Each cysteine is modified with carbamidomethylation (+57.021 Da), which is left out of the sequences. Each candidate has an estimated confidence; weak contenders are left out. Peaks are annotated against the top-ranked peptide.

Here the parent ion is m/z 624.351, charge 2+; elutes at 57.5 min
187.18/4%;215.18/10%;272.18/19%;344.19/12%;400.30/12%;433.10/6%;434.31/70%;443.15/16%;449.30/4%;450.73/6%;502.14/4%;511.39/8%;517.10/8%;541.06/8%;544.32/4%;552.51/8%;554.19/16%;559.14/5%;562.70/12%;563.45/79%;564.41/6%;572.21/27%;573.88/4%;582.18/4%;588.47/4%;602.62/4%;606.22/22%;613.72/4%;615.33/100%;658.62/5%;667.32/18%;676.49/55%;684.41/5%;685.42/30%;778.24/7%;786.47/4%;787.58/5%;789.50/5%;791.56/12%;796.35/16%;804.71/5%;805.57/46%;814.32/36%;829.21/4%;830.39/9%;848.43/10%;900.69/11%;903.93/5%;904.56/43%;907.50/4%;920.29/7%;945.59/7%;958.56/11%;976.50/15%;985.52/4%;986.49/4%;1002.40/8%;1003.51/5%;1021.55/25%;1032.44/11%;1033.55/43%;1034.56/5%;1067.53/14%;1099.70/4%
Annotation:
| m/z | ion |
|---|---|
| 434.31 | y4 |
| 563.45 | y5 |
| 676.49 | y6 |
| 805.57 | y7 |
| 904.56 | y8 |
| 1033.55 | y9 |
| 573.88 | y10++ |
| 215.18 | b2 |
| 344.19 | b3 |
| 443.15 | b4 |
| 572.21 | b5 |
| 685.42 | b6 |
| 814.32 | b7 |
| 1067.53 | b10 |
| 787.58 | y7-H2O |
| 554.19 | b5-H2O |
| 667.32 | b6-H2O |
| 796.35 | b7-H2O |
| 187.18 | a2 |
| 544.32 | a5 |
| 786.47 | a7 |
| 615.33 | precursor-H2O++ |
| 564.41 | y5 M+1 |
| 1034.56 | y9 M+1 |
Best candidate: TLEVEIEPGVR(+6)
Confidence: very high, 99%
Calculated monoisotopic mass: 1246.6864 Da
Intensity explained: 67%
Backbone bonds with an ion: 8 of 10
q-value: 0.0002
Protein's organism: Mus musculus
Order not shown by the fragments: P8-V10

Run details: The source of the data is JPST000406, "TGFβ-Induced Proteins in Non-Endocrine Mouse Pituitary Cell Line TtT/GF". This one is from Mus musculus. Sample conditions: strain: TtT/GF; material: cultured cells; silac mix: vehicle (light) and TGFβ (heavy); fraction: fraction 3. The proteins were cleaved with trypsin. The mass spectrometer used for acquisition was LTQ Orbitrap. Fragment tolerance: 0.5 m/z.